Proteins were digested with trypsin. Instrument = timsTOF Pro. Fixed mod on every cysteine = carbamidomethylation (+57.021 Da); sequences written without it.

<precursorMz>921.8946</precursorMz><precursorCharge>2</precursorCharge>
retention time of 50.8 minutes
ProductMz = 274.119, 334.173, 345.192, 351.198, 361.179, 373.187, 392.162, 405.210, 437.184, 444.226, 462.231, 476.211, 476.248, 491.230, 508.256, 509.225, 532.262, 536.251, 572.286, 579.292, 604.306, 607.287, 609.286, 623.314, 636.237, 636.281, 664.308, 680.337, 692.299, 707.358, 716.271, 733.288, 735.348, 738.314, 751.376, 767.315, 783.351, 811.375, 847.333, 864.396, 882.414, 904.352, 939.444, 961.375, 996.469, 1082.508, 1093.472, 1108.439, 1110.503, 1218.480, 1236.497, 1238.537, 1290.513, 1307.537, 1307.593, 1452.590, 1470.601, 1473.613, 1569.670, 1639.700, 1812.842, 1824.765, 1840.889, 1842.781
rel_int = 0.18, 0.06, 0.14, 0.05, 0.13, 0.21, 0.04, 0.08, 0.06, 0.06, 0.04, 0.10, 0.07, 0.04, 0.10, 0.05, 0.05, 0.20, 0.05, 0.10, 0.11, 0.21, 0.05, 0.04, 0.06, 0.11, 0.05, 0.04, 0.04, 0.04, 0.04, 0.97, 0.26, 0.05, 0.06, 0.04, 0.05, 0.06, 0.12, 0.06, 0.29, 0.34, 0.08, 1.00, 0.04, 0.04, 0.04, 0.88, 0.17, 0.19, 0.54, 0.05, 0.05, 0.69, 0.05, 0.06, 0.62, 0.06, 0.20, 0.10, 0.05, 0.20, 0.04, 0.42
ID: AMAVYAQFGGNPCDGER
Chance of being right: 0.99
PTMs: only the fixed ones | Theoretical neutral mass: 1841.7825 Da | Intensity explained: 83% | Bond coverage: 12 of 16 | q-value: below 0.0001 | From protein: Complement component C7 (c7a, A0A8C9X028) | Residues: 55-71 | Precursor neutral mass: 1841.775 Da
Peak assignments:
| m/z | ion |
|---|---|
| 961.375 | y9 |
| 733.288 | y6 |
| 1108.439 | y10 |
| 1307.537 | y12 |
| 1470.601 | y13 |
| 1236.497 | y11 |
| 1842.781 | parent |
| 904.352 | y8 |
| 882.414 | b8 |
| 735.348 | b7 |
| 373.187 | b4 |
| 607.287 | b6 |
| 536.251 | b5 |
| 1569.670 | y14 |
| 1218.480 | y11-H2O |
| 274.119 | b3 |
| 1110.503 | b11 |
| 345.192 | a4 |
| 361.179 | y3 |
| 847.333 | y7 |
| 579.292 | a6 |
| 476.211 | y4 |
| 508.256 | a5 |
| 405.210 | int(AVYA) |
| 939.444 | b9 |
| 864.396 | b8-H2O |
| 334.173 | int(AVY) |
| 1452.590 | y13-H2O |
| 636.237 | y5 |
| 1290.513 | y12-NH3 |
| 996.469 | b10 |
| 1093.472 | b11-NH3 |
| 716.271 | y6-NH3 |
| 1082.508 | a11 |
| 462.231 | int(VYAQ) |